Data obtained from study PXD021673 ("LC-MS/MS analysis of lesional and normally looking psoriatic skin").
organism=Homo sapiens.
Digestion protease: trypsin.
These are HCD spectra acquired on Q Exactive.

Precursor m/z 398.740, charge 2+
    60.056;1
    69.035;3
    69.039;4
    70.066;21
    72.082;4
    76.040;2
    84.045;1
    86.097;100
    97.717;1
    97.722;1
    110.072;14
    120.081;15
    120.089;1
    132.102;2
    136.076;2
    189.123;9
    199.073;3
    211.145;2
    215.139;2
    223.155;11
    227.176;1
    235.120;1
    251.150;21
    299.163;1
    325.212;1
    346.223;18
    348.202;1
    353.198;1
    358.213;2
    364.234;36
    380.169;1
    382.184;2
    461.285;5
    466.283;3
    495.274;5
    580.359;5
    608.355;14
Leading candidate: HIIPFLG, fairly confident, 90%
Modified residues: none
Formula: C40H61N9O8
Theoretical neutral mass: 795.4643 Da
Share of listed intensity explained: 86%
Bonds covered: 5 of 6
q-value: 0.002
Protein: Palmitoyl-protein thioesterase 1 (PPT1, P50897)
Protein's organism: Homo sapiens
Precursor neutral mass: 795.465 Da
Termini: one end was not made by the enzyme
Order not shown by the fragments: H1-I2
Peaks accounted for:
70.07,imm(P)
76.04,y1
86.10,imm(L/I)
110.07,imm(H)
120.08,imm(F)
189.12,y2
211.15,internal-IP
223.16,a2
227.18,internal-II
251.15,b2
346.22,b3-H2O
358.21,internal-IPF
364.23,b3
461.29,b4
580.36,a5
608.36,b5